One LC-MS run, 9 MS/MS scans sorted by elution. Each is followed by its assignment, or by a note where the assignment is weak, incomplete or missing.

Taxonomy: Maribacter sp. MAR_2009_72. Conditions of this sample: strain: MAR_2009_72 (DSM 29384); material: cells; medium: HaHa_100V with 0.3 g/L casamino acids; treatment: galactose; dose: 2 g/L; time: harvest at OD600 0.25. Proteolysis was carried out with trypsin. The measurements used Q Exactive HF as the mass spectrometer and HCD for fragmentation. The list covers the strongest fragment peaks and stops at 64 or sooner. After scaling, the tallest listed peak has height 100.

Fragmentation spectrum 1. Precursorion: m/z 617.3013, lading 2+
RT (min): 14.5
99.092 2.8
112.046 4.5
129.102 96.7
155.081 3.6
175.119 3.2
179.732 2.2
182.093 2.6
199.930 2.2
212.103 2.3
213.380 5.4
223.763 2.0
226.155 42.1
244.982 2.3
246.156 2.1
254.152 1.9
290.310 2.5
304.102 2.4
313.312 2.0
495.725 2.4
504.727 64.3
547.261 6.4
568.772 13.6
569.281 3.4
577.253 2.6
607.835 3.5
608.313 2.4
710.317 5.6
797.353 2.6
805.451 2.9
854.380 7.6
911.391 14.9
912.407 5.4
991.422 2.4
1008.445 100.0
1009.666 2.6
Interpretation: PKPGGSYSGNNR
Probability: 0.99
Chemical formula: C51H80N18O18
Theoretical neutral mass: 1232.5898 Da
Error: -1.4 ppm
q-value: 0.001
Termini: one end was not made by the enzyme
Residues whose order the peaks leave open: S8-N11
Peak labels: 1008.445 -> y10, 504.727 -> y10++, 226.155 -> b2, 911.391 -> y9, 568.772 -> y11++, 854.380 -> y8, 547.261 -> y5, 710.317 -> y6, 155.081 -> int(PG), 175.119 -> y1, 797.353 -> y7, 495.725 -> y10-H2O++, 991.422 -> y10-NH3, 212.103 -> int(PGG)

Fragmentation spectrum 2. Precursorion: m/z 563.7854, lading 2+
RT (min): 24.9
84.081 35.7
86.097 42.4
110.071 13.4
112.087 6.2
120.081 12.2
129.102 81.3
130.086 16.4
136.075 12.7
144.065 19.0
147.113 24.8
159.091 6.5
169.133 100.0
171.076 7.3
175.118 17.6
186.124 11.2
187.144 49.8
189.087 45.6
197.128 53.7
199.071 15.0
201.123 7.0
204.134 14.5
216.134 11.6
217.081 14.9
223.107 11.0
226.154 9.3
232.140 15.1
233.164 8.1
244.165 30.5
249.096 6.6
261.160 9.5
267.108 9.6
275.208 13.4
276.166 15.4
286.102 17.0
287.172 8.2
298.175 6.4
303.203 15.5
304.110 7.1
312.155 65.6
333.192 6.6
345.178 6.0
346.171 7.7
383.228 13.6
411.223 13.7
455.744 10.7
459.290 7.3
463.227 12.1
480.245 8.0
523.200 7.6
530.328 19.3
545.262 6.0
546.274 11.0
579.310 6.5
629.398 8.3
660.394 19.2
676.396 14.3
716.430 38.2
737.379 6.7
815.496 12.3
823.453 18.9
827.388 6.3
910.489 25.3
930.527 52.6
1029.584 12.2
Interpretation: DTSYE[Methyl]EIKK
Probability: 0.45
Next best: DTSYEE[Methyl]IKK, probability 0.40
Peak labels under the best match: 129.102 -> y1-H2O, 189.087 -> a2, 86.097 -> imm(L/I), 84.081 -> imm(K-NH3), 910.489 -> y7, 147.113 -> y1, 660.394 -> y5, 823.453 -> y6, 286.102 -> b3-H2O, 130.086 -> y1-NH3, 199.071 -> b2-H2O, 217.081 -> b2, 275.208 -> y2, 136.075 -> imm(Y), 455.744 -> y7++, 523.200 -> int(SYE[Methyl]E), 304.110 -> b3

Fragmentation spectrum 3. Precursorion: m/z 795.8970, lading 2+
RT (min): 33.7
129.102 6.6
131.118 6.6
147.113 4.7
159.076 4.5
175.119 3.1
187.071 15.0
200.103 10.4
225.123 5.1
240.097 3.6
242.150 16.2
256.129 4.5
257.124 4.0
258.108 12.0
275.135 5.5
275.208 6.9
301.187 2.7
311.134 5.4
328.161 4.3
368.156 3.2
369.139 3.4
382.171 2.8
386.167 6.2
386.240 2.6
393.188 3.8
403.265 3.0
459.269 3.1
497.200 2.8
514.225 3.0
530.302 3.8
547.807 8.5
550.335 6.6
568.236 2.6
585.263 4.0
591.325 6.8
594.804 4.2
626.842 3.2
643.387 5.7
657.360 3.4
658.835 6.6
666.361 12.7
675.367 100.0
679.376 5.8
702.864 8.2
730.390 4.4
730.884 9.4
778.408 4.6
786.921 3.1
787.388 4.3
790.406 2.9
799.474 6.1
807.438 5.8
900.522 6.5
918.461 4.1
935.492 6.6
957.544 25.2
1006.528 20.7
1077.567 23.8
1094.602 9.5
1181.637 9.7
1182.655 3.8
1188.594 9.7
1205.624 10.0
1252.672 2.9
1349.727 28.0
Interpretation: GEAQQAAQQEFQKK
Probability: 0.99
Chemical formula: C67H107N21O24
Theoretical neutral mass: 1589.7798 Da
Error: -0.2 ppm
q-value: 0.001
Termini: one end was not made by the enzyme
Residues whose order the peaks leave open: G1-E2
Peak labels: 1077.567 -> y9, 1006.528 -> y8, 187.071 -> b2, 258.108 -> b3, 1205.624 -> y10, 1188.594 -> y10-NH3, 702.864 -> y12++, 275.208 -> y2, 935.492 -> y7, 129.102 -> y1-H2O, 550.335 -> y4, 658.835 -> y11-NH3++, 386.167 -> b4, 807.438 -> y6, 679.376 -> y5, 147.113 -> y1, 159.076 -> a2, 328.161 -> int(AQQ), 787.388 -> prec-NH3++, 594.804 -> y10-NH3++, 918.461 -> y7-NH3, 585.263 -> b6, 240.097 -> b3-H2O, 369.139 -> b4-NH3, 368.156 -> b4-H2O, 403.265 -> y3, 514.225 -> b5, 790.406 -> y6-NH3, 497.200 -> b5-NH3, 568.236 -> b6-NH3, 386.240 -> y3-NH3

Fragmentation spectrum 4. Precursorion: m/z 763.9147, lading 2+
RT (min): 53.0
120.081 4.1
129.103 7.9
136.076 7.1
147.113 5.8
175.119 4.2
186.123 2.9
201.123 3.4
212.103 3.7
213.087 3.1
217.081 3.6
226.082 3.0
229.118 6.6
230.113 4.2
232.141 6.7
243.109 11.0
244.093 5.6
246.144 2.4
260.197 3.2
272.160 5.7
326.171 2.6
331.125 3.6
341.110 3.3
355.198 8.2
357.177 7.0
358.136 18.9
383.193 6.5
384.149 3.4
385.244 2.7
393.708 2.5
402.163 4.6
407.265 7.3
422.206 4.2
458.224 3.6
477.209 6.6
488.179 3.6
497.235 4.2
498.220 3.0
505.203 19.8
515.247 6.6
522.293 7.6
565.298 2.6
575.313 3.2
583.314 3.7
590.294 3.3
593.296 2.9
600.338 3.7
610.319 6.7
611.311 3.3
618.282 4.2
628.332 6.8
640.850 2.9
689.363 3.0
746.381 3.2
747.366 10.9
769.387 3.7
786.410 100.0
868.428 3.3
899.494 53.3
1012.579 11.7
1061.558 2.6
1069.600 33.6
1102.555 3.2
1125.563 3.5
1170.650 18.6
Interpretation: LDQTGILPNSE[Methyl]IGR
Probability: 0.85
Next best: none of these, probability 0.15
Chemical formula: C65H111N19O23
Theoretical neutral mass: 1525.8100 Da
Error: +3.2 ppm
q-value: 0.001
Residues whose order the peaks leave open: L1-D2, S10-I12
Peak labels: 786.410 -> y7, 899.494 -> y8, 1069.600 -> y10, 1170.650 -> y11, 1012.579 -> y9, 357.177 -> b3, 628.332 -> b6, 232.141 -> y2, 610.319 -> b6-H2O, 229.118 -> b2, 515.247 -> b5, 272.160 -> int(TGI), 244.093 -> int(DQ), 402.163 -> int(DQTG), 175.119 -> y1, 497.235 -> b5-H2O, 230.113 -> int(QT), 600.338 -> a6, 212.103 -> int(PN), 769.387 -> y7-NH3, 458.224 -> b4, 201.123 -> a2, 575.313 -> y5, 689.363 -> y6, 498.220 -> b5-NH3, 640.850 -> y12-H2O++, 385.244 -> int(TGIL), 393.708 -> y7++

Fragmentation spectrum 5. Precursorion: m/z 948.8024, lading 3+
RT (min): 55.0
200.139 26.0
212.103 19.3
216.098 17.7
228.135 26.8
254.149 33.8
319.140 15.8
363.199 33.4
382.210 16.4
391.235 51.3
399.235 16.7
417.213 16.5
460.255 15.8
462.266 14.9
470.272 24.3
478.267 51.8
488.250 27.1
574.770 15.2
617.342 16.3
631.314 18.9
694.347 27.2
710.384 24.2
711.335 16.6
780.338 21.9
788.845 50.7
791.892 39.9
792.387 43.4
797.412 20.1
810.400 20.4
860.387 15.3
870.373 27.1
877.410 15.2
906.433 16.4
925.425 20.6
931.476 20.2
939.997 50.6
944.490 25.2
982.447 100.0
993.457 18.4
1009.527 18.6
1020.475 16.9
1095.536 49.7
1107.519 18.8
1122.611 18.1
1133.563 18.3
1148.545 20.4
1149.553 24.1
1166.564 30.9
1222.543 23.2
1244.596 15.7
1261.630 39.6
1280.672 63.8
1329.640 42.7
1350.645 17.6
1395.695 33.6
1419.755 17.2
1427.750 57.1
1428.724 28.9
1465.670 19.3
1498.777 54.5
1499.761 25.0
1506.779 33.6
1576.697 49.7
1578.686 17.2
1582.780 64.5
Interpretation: VNNAKDYQTNIPGVYAIGDVNTYEGK picked at isotope +1
Probability: 0.90
Chemical formula: C125H191N33O43
Theoretical neutral mass: 2842.3774 Da
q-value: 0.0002
Residues whose order the peaks leave open: V1-N10, P12-G13, N21-K26
Peak labels: 982.447 -> y9, 1582.780 -> y15, 1095.536 -> y10, 792.387 -> y7-H2O, 1329.640 -> y12, 791.892 -> y15++, 1261.630 -> b11, 254.149 -> int(PGV), 1166.564 -> y11, 1428.724 -> y13, 488.250 -> int(PGVYA), 1149.553 -> y11-NH3, 925.425 -> y8, 810.400 -> y7, 1148.545 -> b10, 931.476 -> b17++, 631.314 -> b11++, 711.335 -> y6, 417.213 -> int(PGVY), 382.210 -> int(NIPG), 1244.596 -> b11-NH3, 574.770 -> b10++

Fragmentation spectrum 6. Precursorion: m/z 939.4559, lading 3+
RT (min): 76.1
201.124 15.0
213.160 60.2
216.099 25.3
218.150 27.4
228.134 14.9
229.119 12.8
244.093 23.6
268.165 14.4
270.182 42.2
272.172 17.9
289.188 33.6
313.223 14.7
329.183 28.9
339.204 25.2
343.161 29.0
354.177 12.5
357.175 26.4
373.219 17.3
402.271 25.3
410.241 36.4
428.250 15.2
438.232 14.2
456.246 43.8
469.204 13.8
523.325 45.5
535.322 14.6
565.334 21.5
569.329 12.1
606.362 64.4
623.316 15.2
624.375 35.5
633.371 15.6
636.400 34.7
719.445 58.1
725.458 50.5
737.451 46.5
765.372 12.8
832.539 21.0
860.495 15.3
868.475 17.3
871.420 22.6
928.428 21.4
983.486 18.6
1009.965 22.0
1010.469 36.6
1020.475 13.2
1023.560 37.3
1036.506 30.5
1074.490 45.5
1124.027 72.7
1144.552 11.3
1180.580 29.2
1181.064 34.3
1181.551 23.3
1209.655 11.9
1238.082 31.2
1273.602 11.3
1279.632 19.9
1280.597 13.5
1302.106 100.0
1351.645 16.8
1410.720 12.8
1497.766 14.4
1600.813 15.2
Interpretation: IVGADIVEYNPDRDFQDMTAYLAAK picked at isotope +1
Probability: 0.99
Chemical formula: C125H191N31O41S
Theoretical neutral mass: 2814.3534 Da
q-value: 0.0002
Residues whose order the peaks leave open: P11-D12, R13-Q16, D17-A20, A24-K25
Peak labels: 1302.106 -> y23++, 1124.027 -> y19++, 213.160 -> b2, 1074.490 -> y18++, 456.246 -> b5, 270.182 -> b3, 1010.469 -> y17++ iso1, 289.188 -> y3, 1238.082 -> y21++, 1180.580 -> y20++, 343.161 -> int(VGAD), 218.150 -> y2, 357.175 -> int(GADI), 402.271 -> y4, 216.099 -> int(QD-CO), 244.093 -> int(QD), 871.420 -> y15++, 1009.965 -> y17++, 565.334 -> y5, 928.428 -> y16++, 983.486 -> y9, 1351.645 -> y24++, 428.250 -> a5, 201.124 -> y2-NH3, 228.134 -> int(VGA), 438.232 -> b5-H2O, 229.119 -> int(DI), 765.372 -> y13++, 569.329 -> b6, 1273.602 -> y22++

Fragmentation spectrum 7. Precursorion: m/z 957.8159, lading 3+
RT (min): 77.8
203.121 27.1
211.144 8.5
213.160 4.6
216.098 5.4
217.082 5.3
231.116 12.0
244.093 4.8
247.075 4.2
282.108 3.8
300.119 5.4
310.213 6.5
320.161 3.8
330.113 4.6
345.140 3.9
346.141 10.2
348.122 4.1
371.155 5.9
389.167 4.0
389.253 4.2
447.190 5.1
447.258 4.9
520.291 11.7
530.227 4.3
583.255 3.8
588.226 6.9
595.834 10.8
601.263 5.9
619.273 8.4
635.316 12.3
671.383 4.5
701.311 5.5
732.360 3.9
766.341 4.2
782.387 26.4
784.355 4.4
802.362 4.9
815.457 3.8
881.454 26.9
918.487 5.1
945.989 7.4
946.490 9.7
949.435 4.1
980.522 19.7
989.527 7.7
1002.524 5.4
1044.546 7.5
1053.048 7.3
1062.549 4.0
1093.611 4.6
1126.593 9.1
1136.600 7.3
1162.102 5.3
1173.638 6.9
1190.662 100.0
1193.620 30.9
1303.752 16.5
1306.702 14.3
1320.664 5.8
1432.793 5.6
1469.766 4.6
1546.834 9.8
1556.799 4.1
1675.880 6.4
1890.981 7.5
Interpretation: VMDTTAFTLSQENELPIVVFDMNKK picked at isotope +1
Probability: 0.99
Chemical formula: C127H204N30O41S2
Theoretical neutral mass: 2869.4242 Da
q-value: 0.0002
Residues whose order the peaks leave open: V1-M2, S10-Q11, N23-K25
Peak labels: 1190.662 -> y10, 203.121 -> a2, 881.454 -> y7, 782.387 -> y6, 980.522 -> y8, 1303.752 -> y11, 635.316 -> y5, 231.116 -> b2, 520.291 -> y4, 595.834 -> y10++, 346.141 -> b3, 1546.834 -> y13, 946.490 -> y16++ iso1, 1126.593 -> y19++, 211.144 -> int(LP), 619.273 -> b6, 1044.546 -> y18-NH3++, 1890.981 -> y16, 945.989 -> y16++, 1053.048 -> y18++, 1173.638 -> y10-NH3, 310.213 -> int(PIV), 1675.880 -> y14, 601.263 -> b6-H2O, 1320.664 -> y23++, 1432.793 -> y12, 216.098 -> int(SQ), 1002.524 -> y17++, 217.082 -> int(DT), 1162.102 -> y20++, 447.190 -> b4, 244.093 -> int(EN), 213.160 -> int(IV), 1093.611 -> y9, 330.113 -> int(MDT-H2O), 530.227 -> b5-H2O, 389.253 -> y3, 247.075 -> int(MD), 766.341 -> b7, 348.122 -> int(MDT), 389.167 -> int(DTTA), 345.140 -> int(SQE), 320.161 -> int(TAF)

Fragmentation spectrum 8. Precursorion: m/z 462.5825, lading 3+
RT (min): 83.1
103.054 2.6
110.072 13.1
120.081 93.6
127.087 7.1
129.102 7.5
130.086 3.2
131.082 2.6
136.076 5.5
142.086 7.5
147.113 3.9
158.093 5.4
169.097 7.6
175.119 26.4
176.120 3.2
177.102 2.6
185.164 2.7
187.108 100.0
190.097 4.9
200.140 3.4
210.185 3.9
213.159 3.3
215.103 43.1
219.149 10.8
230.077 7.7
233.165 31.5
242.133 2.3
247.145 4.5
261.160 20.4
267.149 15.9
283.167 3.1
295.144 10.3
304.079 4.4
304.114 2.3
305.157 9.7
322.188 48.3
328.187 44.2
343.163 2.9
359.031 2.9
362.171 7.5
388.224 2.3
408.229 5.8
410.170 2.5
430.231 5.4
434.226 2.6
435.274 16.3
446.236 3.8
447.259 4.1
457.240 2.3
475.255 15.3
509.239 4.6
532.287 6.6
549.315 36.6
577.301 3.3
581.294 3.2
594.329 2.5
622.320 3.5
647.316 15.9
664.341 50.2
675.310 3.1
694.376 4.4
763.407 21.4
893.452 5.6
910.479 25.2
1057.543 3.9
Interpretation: DVLFFVDNIFR picked at isotope +1
Probability: 0.99
Chemical formula: C67H97N15O17
Theoretical neutral mass: 1383.7187 Da
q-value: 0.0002
Residues whose order the peaks leave open: D1-V2
Peak labels: 187.108 -> a2, 120.081 -> imm(F), 664.341 -> y5, 322.188 -> y2, 328.187 -> b3, 215.103 -> b2, 549.315 -> y4, 233.165 -> int(LF-CO), 175.119 -> y1, 910.479 -> y7, 763.407 -> y6, 261.160 -> int(LF), 435.274 -> y3, 267.149 -> int(FF-CO), 647.316 -> y5-NH3, 475.255 -> b4, 219.149 -> int(FV-CO), 295.144 -> int(FF), 305.157 -> y2-NH3, 230.077 -> int(DN), 362.171 -> int(FVD), 532.287 -> y4-NH3, 408.229 -> int(LFF), 893.452 -> y7-NH3, 158.093 -> y1-NH3, 509.239 -> int(FFVD), 247.145 -> int(FV), 447.259 -> a4, 1057.543 -> y8, 622.320 -> b5, 577.301 -> y9-NH3++, 213.159 -> int(VL), 176.120 -> y1 iso1, 343.163 -> int(DNI), 185.164 -> int(VL-CO), 594.329 -> a5, 457.240 -> b4-H2O

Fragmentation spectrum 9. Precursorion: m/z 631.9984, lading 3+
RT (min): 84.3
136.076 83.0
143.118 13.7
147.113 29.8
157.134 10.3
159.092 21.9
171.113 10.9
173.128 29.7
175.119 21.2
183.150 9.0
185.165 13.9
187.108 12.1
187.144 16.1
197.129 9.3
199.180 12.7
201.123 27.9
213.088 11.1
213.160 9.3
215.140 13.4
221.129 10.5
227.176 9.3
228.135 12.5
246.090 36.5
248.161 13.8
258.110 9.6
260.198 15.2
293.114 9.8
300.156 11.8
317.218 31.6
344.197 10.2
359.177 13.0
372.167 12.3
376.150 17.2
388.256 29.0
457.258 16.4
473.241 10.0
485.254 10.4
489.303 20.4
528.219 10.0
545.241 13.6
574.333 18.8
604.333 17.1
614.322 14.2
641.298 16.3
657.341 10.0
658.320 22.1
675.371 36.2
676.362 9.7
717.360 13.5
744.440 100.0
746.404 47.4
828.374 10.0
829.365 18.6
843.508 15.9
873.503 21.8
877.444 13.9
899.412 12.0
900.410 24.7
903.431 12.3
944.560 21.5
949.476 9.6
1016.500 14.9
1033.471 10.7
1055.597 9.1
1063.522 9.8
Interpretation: MNIGQ[Deamidated]IYETVLGWAGLK
Probability: 0.90
Chemical formula: C87H136N20O25S
Theoretical neutral mass: 1892.9706 Da
Error: +1.5 ppm
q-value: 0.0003
Residues whose order the peaks leave open: M1-N2, G4-Q5, Y7-E8, L11-G12
Peak labels: 744.440 -> y7, 136.076 -> imm(Y), 246.090 -> b2, 675.371 -> y12++, 317.218 -> y3, 147.113 -> y1, 173.128 -> int(TV-CO), 388.256 -> y4, 201.123 -> int(TV), 658.320 -> b6, 159.092 -> imm(W), 944.560 -> y9, 574.333 -> y5, 641.298 -> b6-NH3, 843.508 -> y8, 260.198 -> y2, 614.322 -> y6-NH3, 185.165 -> int(VL-CO), 143.118 -> int(IG-CO), 545.241 -> b5, 359.177 -> b3, 228.135 -> int(NI), 372.167 -> int(GWAG), 300.156 -> int(IGQ[Deamidated]), 171.113 -> int(IG), 1033.471 -> b9-H2O, 528.219 -> b5-NH3, 293.114 -> int(YE), 213.160 -> int(VL), 1055.597 -> y10-H2O